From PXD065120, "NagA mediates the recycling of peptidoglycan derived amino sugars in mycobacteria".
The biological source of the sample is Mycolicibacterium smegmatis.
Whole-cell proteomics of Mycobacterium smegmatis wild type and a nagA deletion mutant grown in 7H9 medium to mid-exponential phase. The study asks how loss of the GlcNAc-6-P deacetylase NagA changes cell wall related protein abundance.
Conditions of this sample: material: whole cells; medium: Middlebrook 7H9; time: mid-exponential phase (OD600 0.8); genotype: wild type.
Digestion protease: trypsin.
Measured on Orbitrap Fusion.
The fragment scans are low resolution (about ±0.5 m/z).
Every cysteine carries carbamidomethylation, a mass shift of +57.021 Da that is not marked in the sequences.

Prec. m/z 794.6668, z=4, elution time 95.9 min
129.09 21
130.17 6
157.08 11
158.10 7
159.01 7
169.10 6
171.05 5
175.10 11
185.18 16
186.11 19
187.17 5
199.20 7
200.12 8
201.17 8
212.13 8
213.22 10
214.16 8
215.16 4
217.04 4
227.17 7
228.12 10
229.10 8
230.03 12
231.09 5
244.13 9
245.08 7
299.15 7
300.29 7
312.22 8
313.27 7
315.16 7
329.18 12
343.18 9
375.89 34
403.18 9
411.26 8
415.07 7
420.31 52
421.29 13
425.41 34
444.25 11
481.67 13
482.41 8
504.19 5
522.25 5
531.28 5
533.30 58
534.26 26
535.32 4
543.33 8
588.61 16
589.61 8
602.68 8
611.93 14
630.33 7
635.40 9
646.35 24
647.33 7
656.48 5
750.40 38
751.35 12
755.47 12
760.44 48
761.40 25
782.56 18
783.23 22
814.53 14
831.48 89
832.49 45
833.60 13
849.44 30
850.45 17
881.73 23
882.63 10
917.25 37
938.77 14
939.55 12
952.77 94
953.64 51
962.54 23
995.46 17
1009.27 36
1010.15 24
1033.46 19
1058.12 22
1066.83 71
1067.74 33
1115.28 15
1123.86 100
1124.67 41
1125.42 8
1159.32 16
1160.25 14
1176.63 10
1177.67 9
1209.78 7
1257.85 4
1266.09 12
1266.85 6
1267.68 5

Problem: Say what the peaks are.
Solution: 1123.86 b20++ | 952.77 b17++ | 831.48 y8 | 1066.83 b19++ | 533.30 y5 | 420.31 y4 | 760.44 y7 | 832.49 y8 13C | 750.40 b6 | 917.25 b16++ | 1009.27 b18++ | 375.89 b6++ | 425.41 b7++ | 849.44 b7 | 534.26 y5 13C | 761.40 y7 13C | 646.35 y6 | 962.54 b8 | 881.73 b15++ | 129.09 a1 | 782.56 b21+++ | 850.45 b7 13C | 611.93 b16+++ | 938.77 b26+++ | 421.29 y4 13C | 751.35 b6 13C | 1266.09 b23++ | 157.08 y1-H2O | 175.10 y1 | 1176.63 b10 | 1177.67 b10 13C | 635.40 b5 | 244.13 y2-H2O | 403.18 y4-NH3 | 212.13 b3++ | 647.33 y6 13C | 531.28 b9++ | 522.25 b4 | 504.19 b4-H2O

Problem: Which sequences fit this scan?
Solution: RHEVLDVIVDAEDRNAAIDNVANLLGTSR
Estimated probability: 0.99